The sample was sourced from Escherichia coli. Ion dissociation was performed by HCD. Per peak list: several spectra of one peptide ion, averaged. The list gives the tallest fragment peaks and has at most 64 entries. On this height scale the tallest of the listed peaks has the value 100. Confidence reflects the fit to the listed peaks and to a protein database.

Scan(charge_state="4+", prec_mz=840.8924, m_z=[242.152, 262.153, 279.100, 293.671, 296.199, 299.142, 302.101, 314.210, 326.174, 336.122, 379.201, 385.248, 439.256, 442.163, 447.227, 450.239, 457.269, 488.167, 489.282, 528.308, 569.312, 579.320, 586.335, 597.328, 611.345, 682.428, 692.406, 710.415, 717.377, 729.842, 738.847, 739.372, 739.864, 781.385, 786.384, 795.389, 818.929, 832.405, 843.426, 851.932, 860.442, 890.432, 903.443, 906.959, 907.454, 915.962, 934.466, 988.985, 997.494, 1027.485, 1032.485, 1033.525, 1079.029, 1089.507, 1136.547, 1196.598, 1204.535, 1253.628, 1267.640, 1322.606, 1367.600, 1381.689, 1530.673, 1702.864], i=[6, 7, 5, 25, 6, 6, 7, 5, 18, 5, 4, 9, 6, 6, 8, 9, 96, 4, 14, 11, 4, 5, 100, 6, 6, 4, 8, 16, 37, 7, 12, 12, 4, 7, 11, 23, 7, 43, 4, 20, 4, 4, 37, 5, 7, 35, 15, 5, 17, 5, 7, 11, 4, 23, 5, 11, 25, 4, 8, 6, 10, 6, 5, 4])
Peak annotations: 586.335 = y6, 832.405 = y8, 717.377 = y7, 903.443 = y9, 915.962 = b16²⁺, 1204.535 = y12, 293.671 = y6²⁺, 795.389 = b14²⁺, 1089.507 = y11, 851.932 = b15²⁺, 997.494 = b17²⁺, 489.282 = y5, 738.847 = b13²⁺, 786.384 = b14-H2O²⁺, 1367.600 = y13, 450.239 = b4, 1032.485 = y10, 729.842 = b13-H2O²⁺, 907.454 = b16-NH3²⁺, 262.153 = y2, 302.101 = int DGE, 1322.606 = b23²⁺, 242.152 = int LQ, 442.163 = int YYD, 296.199 = int SLL-H2O, 314.210 = int SLL, 279.100 = int YD, 988.985 = b17-NH3²⁺, 336.122 = int YDG, 906.959 = b16-H2O²⁺, 1136.547 = b19²⁺, 1530.673 = y14, 1027.485 = b9, 1079.029 = b18²⁺, 890.432 = b8, 379.201 = b3, 569.312 = y6-NH3, 1702.864 = b15, 843.426 = b15-NH3²⁺
Assignment: SKYAPDEVHTFNSLLQYYDGEADMPGGLSR, 0.99
Mods: none; Share of listed intensity explained: 66%; Bond coverage: 18 of 29; From protein: Fe(3+) dicitrate transport protein FecA (fecA, P13036); Position in protein: 320-349; Protein's organism: Escherichia coli